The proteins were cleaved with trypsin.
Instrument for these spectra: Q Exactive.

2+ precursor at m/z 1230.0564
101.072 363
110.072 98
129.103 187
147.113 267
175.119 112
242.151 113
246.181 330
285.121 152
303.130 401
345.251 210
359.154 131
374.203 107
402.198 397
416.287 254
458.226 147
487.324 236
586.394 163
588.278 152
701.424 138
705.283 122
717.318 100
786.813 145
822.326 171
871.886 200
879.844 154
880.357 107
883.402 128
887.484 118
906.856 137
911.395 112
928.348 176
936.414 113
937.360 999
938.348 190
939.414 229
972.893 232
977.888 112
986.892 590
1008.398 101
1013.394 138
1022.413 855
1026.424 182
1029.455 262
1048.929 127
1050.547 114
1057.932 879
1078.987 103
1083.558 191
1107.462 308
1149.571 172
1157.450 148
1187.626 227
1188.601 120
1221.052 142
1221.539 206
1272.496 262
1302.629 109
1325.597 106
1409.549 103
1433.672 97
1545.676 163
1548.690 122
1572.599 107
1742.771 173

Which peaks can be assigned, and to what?
imm(Q) (101.072), imm(H) (110.072), y1-H2O (129.103), y1 (147.113), int. VAA (242.151), y2 (246.181), b3-H2O (285.121), b3 (303.130), y3 (345.251), a4 (374.203), b4 (402.198), y4 (416.287), y5 (487.324), y6 (586.394), b5 (588.278), y7 (701.424), b12 2+ (705.283), b6 (717.318), b13 2+ (786.813), b14 2+ (822.326), y16 2+ (871.886), b15 2+ (879.844), a8 (883.402), y9 (887.484), b8 (911.395), b16-H2O 2+ (928.348), y17 2+ (936.414), b16 2+ (937.360), b17-H2O 2+ (977.888), b17 2+ (986.892), b18-H2O 2+ (1013.394), b18 2+ (1022.413), b9 (1026.424), y18 2+ (1029.455), b19-H2O 2+ (1048.929), y10 (1050.547), b19 2+ (1057.932), y19 2+ (1078.987), b20 2+ (1107.462), p-H2O 2+ (1221.052), p-NH3 2+ (1221.539), b11 (1272.496), y12 (1302.629), b12 (1409.549), y13 (1433.672), y14 (1548.690), b13 (1572.599), y16 (1742.771)

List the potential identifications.
SSQVWEGHDMDHYADDVAAVVK (99%)

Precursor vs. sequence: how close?
Compared with the calculated m/z (1230.0502), the error amounts to +5.0 ppm.

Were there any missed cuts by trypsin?
Zero missed sites.